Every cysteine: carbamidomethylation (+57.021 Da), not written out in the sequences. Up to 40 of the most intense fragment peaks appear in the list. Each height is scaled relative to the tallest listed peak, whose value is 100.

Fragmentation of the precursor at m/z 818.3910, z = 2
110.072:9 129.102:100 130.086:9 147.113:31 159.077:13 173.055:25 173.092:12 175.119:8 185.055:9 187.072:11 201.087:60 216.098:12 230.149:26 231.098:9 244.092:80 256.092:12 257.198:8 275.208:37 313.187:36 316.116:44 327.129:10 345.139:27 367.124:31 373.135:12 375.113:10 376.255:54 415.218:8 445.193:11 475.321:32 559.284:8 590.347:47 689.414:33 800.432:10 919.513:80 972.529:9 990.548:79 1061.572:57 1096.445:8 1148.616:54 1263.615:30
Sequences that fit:
1) GDAEDSAATEVDVTKK (99%)
Mods: none
Elemental formula: C66H110N18O30
Mass error: +2.4 ppm
Intensity explained: 84%
Bonds covered: 13 of 15
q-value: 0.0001
Source protein: Large ribosomal subunit protein uL3 (rpl-3, P59671)
Observed mass: 1634.767 Da
Ions assigned: 147.113: y1 +K; 275.208: y2 +K; 376.255: y3 +T; 475.321: y4 +V; 590.347: y5 +D; 689.414: y6 +V; 919.513: y8 +TE; 990.548: y9 +A; 1061.572: y10 +A; 1148.616: y11 +S; 173.055: b2 +GD; 244.092: b3 +A; 373.135: b4 +E; 129.102: y1-H2O; 130.086: y1-NH3; 257.198: y2-H2O; 972.529: y9-H2O; 216.098: a3; 345.139: a4; 159.077: int(SA); 173.092: int(AT); 187.072: int(DA); 201.087: int(AE); 230.149: int(TK); 231.098: int(TE); 316.116: int(DAE); 415.218: int(VDVT); 445.193: int(TEVD)

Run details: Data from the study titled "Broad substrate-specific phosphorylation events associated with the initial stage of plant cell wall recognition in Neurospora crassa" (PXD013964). The sample was prepared from Neurospora crassa. Peptides were generated by digestion with trypsin. Instrument for these spectra: Q Exactive.